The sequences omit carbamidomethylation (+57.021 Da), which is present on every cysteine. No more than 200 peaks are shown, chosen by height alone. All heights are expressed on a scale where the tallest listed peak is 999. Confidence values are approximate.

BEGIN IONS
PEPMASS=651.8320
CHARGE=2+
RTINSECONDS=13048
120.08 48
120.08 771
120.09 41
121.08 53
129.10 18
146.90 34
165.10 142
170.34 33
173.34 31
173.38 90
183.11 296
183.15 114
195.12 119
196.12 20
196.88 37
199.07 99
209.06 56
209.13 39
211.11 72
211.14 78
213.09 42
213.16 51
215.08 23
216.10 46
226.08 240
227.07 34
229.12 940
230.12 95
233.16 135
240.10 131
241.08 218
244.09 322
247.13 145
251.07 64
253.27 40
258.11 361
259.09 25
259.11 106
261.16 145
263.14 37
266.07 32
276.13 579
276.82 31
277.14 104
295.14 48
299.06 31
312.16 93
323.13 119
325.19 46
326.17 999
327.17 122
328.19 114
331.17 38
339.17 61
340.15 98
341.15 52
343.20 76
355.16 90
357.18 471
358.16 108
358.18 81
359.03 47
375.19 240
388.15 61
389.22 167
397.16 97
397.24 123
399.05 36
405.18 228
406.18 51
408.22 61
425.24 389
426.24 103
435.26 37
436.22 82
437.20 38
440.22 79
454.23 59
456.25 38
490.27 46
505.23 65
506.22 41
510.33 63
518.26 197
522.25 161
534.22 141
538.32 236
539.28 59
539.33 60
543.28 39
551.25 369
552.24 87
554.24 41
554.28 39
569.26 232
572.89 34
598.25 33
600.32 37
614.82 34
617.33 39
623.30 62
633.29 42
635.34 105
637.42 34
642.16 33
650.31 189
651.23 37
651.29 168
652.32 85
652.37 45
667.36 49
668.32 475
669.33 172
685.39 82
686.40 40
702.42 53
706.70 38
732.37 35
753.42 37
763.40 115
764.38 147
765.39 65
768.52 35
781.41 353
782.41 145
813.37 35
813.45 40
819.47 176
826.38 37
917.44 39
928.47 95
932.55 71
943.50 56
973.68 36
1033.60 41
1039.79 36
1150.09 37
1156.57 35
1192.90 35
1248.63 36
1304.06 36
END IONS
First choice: ENPLDVLFQEV (near certain)
Modifications: none; Molecular formula: C59H91N13O20; Precursor mass error: -0.7 ppm; Bond coverage: 8 of 10; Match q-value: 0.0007; Residues the ladder does not order: E1-N2, E10-V11
Peak annotations: [(120.08, "imm. F"), (121.08, "imm. F iso1"), (183.15, "PL-CO internal"), (211.14, "PL internal"), (213.16, "VL internal"), (216.10, "a2"), (226.08, "b2-H2O"), (227.07, "b2-NH3"), (229.12, "y2-H2O"), (230.12, "y2-H2O iso1"), (233.16, "LF-CO internal"), (240.10, "QE-H2O internal"), (244.09, "b2"), (247.13, "y2"), (258.11, "QE internal"), (261.16, "LF internal"), (276.13, "FQ internal"), (277.14, "FQ internal iso1"), (323.13, "b3-H2O"), (325.19, "NPL internal"), (326.17, "PLD internal"), (327.17, "PLD internal iso1"), (328.19, "LDV internal"), (341.15, "b3"), (357.18, "y3-H2O"), (358.16, "y3-NH3"), (358.18, "y3-H2O iso1"), (375.19, "y3"), (389.22, "LFQ internal"), (405.18, "FQE internal"), (406.18, "FQE internal iso1"), (425.24, "PLDV internal"), (426.24, "a4"), (436.22, "b4-H2O"), (437.20, "b4-NH3"), (440.22, "NPLD internal"), (454.23, "b4"), (505.23, "y4-NH3"), (518.26, "LFQE internal"), (522.25, "y4"), (538.32, "PLDVL internal"), (539.33, "PLDVL internal iso1"), (551.25, "b5-H2O"), (569.26, "b5"), (617.33, "y5-H2O"), (635.34, "y5"), (668.32, "b6"), (669.33, "b6 iso1"), (685.39, "PLDVLF internal"), (686.40, "PLDVLF internal iso1"), (763.40, "b7-H2O"), (764.38, "b7-NH3"), (765.39, "b7-NH3 iso1"), (781.41, "b7"), (782.41, "b7 iso1"), (928.47, "b8")]

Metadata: Enzyme: trypsin. Precursors were fragmented using HCD; instrument: Orbitrap Fusion.